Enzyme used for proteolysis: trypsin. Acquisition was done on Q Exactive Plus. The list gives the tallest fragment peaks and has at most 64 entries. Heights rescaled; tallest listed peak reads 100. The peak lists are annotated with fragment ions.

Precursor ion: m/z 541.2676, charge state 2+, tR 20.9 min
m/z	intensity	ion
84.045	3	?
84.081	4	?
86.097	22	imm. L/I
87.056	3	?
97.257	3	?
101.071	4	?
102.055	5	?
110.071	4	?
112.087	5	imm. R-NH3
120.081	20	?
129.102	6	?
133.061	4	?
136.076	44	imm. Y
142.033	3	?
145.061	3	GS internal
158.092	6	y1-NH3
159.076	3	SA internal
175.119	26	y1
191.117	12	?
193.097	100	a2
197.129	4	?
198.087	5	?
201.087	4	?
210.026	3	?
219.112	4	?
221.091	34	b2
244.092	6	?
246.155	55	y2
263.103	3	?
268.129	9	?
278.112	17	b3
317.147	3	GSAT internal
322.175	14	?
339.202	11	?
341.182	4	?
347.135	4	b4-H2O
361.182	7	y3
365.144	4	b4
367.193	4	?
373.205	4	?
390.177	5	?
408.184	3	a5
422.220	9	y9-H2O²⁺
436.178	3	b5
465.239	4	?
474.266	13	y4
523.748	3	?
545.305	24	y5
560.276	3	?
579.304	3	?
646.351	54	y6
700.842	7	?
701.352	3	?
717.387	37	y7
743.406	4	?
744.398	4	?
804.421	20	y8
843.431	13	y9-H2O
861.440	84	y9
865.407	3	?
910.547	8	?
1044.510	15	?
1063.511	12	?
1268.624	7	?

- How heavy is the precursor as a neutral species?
  The expression (m/z − 1.00728) × 2 evaluates to 1080.521 Da.

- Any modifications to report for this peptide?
  None.

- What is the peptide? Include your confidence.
    GYGSATALDAR - very strong, 99%

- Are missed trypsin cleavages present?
  Zero.

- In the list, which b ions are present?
  b2, b3, b4 and b5.

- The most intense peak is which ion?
  You are looking at a2 at m/z 193.097, which corresponds to the first 2 residues (GY), charge 1+, minus CO.

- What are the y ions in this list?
  y1, y2, y3, y4, y5, y6, y7, y8 and y9.